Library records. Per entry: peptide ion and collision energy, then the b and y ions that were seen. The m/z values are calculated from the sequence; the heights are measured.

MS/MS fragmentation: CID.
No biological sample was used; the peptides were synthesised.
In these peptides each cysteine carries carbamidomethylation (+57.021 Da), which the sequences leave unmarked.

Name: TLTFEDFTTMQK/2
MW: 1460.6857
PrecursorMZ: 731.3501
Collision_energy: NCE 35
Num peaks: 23
215.139 50 b_2
275.171 70 y_2
316.187 90 b_3
378.191 20 y_6(2+)
406.212 150 y_3
435.705 10 y_7(2+)
463.255 40 b_4
507.260 450 y_4
592.298 100 b_5
608.307 310 y_5
624.284 879 y_10(2+)
680.826 40 y_11(2+)
707.325 130 b_6
755.376 250 y_6
854.393 90 b_7
870.403 539 y_7
955.441 150 b_8
999.445 579 y_8
1056.488 70 b_9
1146.514 529 y_9
1187.529 70 b_10
1247.561 999 y_10
1315.588 160 b_11

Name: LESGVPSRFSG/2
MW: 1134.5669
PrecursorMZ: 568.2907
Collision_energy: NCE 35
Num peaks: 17
243.134 90 b_2
325.666 20 y_6(2+)
330.166 30 b_3
387.187 10 b_4
447.227 20 y_9(2+)
466.241 20 y_4
486.256 430 b_5
487.259 130 b_9(2+)
511.749 30 y_10(2+)
530.775 150 b_10(2+)
553.273 30 y_5
650.326 999 y_6
749.394 30 y_7
806.416 40 y_8
826.442 10 b_8
893.448 210 y_9
973.510 20 b_9

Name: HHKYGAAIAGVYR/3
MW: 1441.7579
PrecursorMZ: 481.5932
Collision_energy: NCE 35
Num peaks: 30
175.119 30 y_1
247.640 20 y_4(2+)
275.125 150 b_2
283.158 30 y_5(2+)
312.156 20 b_5(2+)
338.182 60 y_2
339.700 50 y_6(2+)
347.675 110 b_6(2+)
375.219 30 y_7(2+)
383.193 330 b_7(2+)
403.220 30 b_3
437.251 70 y_3
439.735 609 b_8(2+)
475.254 519 b_9(2+)
494.272 819 y_4
503.764 40 b_10(2+)
553.299 50 b_11(2+)
565.309 999 y_5
566.283 310 b_4
584.827 160 y_11(2+)
623.305 20 b_5
634.830 40 b_12(2+)
653.357 390 y_12(2+)
678.393 220 y_6
694.342 40 b_6
749.430 80 y_7
765.379 80 b_7
877.489 20 y_9
878.463 20 b_8
1040.552 20 y_10

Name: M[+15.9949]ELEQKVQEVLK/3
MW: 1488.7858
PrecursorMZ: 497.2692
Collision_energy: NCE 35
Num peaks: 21
147.113 20 y_1
260.197 40 y_2
277.085 120 b_2
308.687 20 y_5(2+)
358.221 60 y_6(2+)
359.265 40 y_3
388.186 20 b_6(2+)
390.169 90 b_3
422.269 120 y_7(2+)
437.721 30 b_7(2+)
486.298 230 y_8(2+)
488.308 90 y_4
519.212 70 b_4
550.819 350 y_9(2+)
566.271 20 b_9(2+)
607.361 999 y_10(2+)
616.366 200 y_5
647.271 20 b_5
671.882 160 y_11(2+)
715.435 70 y_6
775.365 30 b_6

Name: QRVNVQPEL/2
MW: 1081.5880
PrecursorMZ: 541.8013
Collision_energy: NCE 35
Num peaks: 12
261.145 10 y_2
285.167 10 b_2
358.197 849 y_3
363.206 20 b_6(2+)
411.733 30 b_7(2+)
476.254 260 b_8(2+)
477.772 20 y_8(2+)
486.256 130 y_4
498.278 20 b_4
597.347 190 b_5
725.405 999 b_6
798.436 20 y_7

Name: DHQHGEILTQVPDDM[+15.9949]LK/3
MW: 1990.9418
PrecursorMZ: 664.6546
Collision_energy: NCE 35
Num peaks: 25
367.673 70 y_6(2+)
409.183 20 b_7(2+)
417.207 10 y_7(2+)
465.725 70 b_8(2+)
481.237 20 y_8(2+)
516.249 70 b_9(2+)
522.259 10 y_4
531.760 30 y_9(2+)
580.278 260 b_10(2+)
588.302 20 y_10(2+)
629.812 999 b_11(2+)
637.286 20 y_5
644.844 20 y_11(2+)
704.275 40 b_6
734.339 669 y_6
735.852 120 b_13(2+)
817.359 30 b_7
833.407 120 y_7
923.425 20 b_16(2+)
930.443 30 b_8
961.466 40 y_8
1031.490 10 b_9
1062.514 30 y_9
1159.549 10 b_10
1258.617 20 b_11

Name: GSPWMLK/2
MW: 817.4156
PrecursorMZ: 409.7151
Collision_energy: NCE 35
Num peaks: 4
145.061 50 b_2
337.688 999 y_5(2+)
672.317 20 b_6
674.369 210 y_5

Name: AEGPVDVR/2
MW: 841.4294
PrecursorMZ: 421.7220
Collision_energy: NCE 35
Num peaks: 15
175.119 30 y_1
201.087 400 b_2
258.108 80 b_3
274.187 240 y_2
293.171 70 y_5(2+)
321.682 380 y_6(2+)
355.161 10 b_4
386.203 50 y_7(2+)
389.214 100 y_3
454.230 30 b_5
488.283 30 y_4
569.257 120 b_6
585.336 120 y_5
642.357 999 y_6
668.325 20 b_7

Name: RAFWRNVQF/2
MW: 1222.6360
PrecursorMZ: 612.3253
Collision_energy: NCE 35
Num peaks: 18
228.146 30 b_2
294.145 30 y_2
359.201 150 b_5(2+)
375.214 60 b_3
416.222 200 b_6(2+)
425.222 20 y_6(2+)
465.756 120 b_7(2+)
498.756 10 y_7(2+)
507.256 80 y_4
529.786 999 b_8(2+)
534.275 10 y_8(2+)
561.293 130 b_4
663.357 30 y_5
717.394 30 b_5
831.437 20 b_6
849.437 80 y_6
996.505 120 y_7
1067.542 180 y_8

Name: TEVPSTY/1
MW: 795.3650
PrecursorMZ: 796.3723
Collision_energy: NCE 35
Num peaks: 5
283.129 50 y_2
467.214 999 y_4
514.251 20 b_5
566.282 130 y_5
615.298 160 b_6

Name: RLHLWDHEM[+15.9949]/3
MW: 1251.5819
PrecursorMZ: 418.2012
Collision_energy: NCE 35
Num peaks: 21
166.053 122 y_1
204.129 92 b_3(2+)
260.671 92 b_4(2+)
270.192 71 b_2
295.096 61 y_2
353.711 163 b_5(2+)
367.134 41 y_5(2+)
407.251 999 b_3
411.224 71 b_6(2+)
423.676 20 y_6(2+)
432.155 41 y_3
479.754 469 b_7(2+)
492.206 41 y_7(2+)
520.335 153 b_4
544.275 571 b_8(2+)
547.182 336 y_4
548.748 20 y_8(2+)
706.415 31 b_5
733.261 347 y_5
821.442 82 b_6
846.345 51 y_6

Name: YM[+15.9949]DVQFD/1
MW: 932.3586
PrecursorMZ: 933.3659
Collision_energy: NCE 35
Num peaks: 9
311.106 70 b_2
409.172 100 y_3
426.133 210 b_3
508.240 50 y_4
525.201 380 b_4
623.267 60 y_5
653.260 629 b_5
770.303 20 y_6
800.328 999 b_6